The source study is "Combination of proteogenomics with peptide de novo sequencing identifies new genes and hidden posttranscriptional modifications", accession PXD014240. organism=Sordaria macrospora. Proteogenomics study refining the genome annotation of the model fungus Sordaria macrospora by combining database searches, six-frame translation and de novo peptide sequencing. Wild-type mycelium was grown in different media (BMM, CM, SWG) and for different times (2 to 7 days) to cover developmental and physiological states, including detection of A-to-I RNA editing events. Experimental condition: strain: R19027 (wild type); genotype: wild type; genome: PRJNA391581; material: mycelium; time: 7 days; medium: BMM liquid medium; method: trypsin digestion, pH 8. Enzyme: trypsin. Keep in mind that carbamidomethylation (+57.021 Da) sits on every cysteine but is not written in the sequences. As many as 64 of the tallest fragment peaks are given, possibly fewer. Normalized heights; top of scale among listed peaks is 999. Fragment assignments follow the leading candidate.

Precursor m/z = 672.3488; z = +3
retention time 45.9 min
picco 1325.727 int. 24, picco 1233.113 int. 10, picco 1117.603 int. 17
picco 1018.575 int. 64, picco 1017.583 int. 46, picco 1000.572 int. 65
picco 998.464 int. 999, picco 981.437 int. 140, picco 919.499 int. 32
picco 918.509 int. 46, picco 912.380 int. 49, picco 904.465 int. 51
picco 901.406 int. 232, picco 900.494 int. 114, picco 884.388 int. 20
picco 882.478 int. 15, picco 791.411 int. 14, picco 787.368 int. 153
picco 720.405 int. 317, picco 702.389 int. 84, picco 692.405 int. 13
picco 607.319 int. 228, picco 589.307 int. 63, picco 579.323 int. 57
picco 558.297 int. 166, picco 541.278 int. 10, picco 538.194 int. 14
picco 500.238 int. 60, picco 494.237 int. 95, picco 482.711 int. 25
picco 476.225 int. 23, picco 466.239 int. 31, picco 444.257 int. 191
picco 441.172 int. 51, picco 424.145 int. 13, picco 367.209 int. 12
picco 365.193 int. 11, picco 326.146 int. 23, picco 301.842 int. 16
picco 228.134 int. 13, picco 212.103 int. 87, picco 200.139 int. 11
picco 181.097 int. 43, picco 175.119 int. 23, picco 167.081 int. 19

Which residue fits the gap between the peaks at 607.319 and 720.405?
A difference of 113.086 is observed; it matches leucine or isoleucine (L/I), residue mass 113.084.

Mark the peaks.
y1 +R = 175.119, y4 +PAT = 444.257, y5 +N = 558.297, y7 +ND = 787.368, y8 +N = 901.406, y9 +P = 998.464, b4 = 494.237, b5 +I = 607.319, b6 +L = 720.405, b8 +PT = 918.509, b9 +V = 1017.583, y5-NH3 = 541.278, y8-NH3 = 884.388, y9-NH3 = 981.437, b4-H2O = 476.225, b5-H2O = 589.307, b6-H2O = 702.389, b8-H2O = 900.494, a4 = 466.239, a5 = 579.323, a6 = 692.405, int LN-CO = 200.139, int PN = 212.103, int LN = 228.134, int PNN = 326.146, int LNH = 365.193, int PNND = 441.172

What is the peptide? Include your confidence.
ELNHILPTVPNNDNPATR
Conf.: high

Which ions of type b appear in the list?
b4, b5, b6, b8 and b9.

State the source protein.
PH domain-containing protein (SMACR_06313, A0A8S9A2Y7), residues 289 to 306.